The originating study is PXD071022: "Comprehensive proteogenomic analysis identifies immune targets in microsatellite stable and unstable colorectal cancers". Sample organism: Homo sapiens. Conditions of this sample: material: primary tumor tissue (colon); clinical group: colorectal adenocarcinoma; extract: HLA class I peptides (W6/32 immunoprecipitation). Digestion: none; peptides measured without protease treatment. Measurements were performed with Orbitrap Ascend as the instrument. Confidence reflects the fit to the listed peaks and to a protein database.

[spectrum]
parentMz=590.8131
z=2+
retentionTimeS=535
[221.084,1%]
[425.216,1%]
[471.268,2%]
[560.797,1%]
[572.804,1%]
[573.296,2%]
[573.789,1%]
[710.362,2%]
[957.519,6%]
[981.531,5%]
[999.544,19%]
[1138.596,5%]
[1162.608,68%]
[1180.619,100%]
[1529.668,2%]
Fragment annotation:
425.216 → y3
471.268 → b4
710.362 → y5
981.531 → b8-H2O
999.544 → b8
1180.619 → prec
Putative peptide: RKADRESRY (90%)
Modifications: none
Chemical formula: C48H81N19O16
Calculated monoisotopic mass: 1179.6109 Da
Error: +0.7 ppm
Bond coverage: 3 of 8
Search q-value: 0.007
Protein match: FACT complex subunit SPT16 (SUPT16H, Q9Y5B9)
Residues: 998-1006
Residues whose order the peaks leave open: R1-D4, R5-E6, S7-R8